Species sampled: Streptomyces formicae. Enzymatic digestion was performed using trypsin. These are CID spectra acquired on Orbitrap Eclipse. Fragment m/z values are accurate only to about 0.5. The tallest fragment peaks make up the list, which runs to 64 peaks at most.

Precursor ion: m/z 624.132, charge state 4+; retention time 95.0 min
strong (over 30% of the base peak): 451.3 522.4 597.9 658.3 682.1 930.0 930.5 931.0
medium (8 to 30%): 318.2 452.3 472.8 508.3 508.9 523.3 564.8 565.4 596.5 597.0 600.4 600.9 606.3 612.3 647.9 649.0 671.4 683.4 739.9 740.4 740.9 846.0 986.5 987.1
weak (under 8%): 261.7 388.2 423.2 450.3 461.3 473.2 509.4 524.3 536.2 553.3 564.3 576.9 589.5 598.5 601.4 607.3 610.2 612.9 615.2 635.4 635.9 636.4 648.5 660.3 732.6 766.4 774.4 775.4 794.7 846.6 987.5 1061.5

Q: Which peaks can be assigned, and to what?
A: y1 451.3 | y2 522.4 | y2^2+ 261.7 | y3 635.4 | y3^2+ 318.2 | y8^2+ 576.9 | y9^2+ 612.3 | y10^2+ 647.9 | y11^2+ 683.4 | y13^2+ 775.4 | b4 732.6 | b9^2+ 600.4 | b11^2+ 671.4 | b14^2+ 846.0 | b16^2+ 930.5 | y7^2+ or b7^2+ 508.3 | y12^2+ or b12^2+ 739.9 | y1 isotope 452.3 | y2 isotope 523.3

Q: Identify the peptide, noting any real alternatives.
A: [+304.2071]-TVQVLVALAAAHPDPALAK[+304.2071]
Confidence: firm, 99%

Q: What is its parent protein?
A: Uncharacterized protein (KY5_1761c, A0A291Q4Z7), residues 449 to 467; number of other genes with the same peptide: 1.